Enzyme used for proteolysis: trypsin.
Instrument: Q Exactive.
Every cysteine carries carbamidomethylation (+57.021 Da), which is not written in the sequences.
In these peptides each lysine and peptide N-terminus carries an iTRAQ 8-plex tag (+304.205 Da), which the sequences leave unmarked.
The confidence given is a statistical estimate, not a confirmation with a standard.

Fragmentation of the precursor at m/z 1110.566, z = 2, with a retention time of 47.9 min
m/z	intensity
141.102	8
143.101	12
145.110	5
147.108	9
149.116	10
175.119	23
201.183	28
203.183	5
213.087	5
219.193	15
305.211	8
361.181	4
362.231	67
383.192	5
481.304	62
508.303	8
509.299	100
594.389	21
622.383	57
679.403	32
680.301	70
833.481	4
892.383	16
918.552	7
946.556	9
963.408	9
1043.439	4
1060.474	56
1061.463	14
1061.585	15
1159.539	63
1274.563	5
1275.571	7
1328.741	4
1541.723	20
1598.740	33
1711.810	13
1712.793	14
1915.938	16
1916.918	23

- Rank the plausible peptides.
  * GFIGPGIDVPAPDMSTGER [near certain, 99%]

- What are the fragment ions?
  175.119: y(1), 361.181: y(3), 680.301: y(6), 892.383: y(8), 963.408: y(9), 1060.474: y(10), 1159.539: y(11), 1274.563: y(12), 1541.723: y(15), 1598.740: y(16), 1711.810: y(17), 362.231: b(1), 509.299: b(2), 622.383: b(3), 679.403: b(4), 833.481: b(6), 946.556: b(7), 1061.585: b(8), 1328.741: b(11), 1043.439: y(10)-NH3, 481.304: a(2), 594.389: a(3), 213.087: internal PD, 383.192: internal PGID, 305.211: whole tag, 1275.571: y(12) M+1

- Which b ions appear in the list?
  b1, b2, b3, b4, b6, b7, b8 and b11.

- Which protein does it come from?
  Glutamate dehydrogenase 1, mitochondrial (GDH1a, A0A8K1DXJ1), residues 199 to 217; it is shared, with other genes numbering 2.